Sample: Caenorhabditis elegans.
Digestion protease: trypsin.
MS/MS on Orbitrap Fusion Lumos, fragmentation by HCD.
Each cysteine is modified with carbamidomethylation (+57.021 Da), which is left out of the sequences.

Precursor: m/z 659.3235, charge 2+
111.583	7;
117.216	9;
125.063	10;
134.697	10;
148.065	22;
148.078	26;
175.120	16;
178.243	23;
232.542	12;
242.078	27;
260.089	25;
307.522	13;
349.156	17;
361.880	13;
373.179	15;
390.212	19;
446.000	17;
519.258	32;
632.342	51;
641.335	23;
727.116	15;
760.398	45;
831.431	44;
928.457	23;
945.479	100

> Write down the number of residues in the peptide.
12 amino acid residues.

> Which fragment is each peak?
y1 at 175.120, y3 at 390.212, y4 at 519.258, y5 at 632.342, y6 at 760.398, y7 at 831.431, y8 at 945.479, b3 at 260.089, y8-NH3 at 928.457, b3-H2O at 242.078

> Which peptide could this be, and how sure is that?
GSDINAQIETNR (99%)

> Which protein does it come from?
Ankyrin repeat and KH domain-containing protein mask-1 (mask-1, Q21920), residues 1393 to 1404.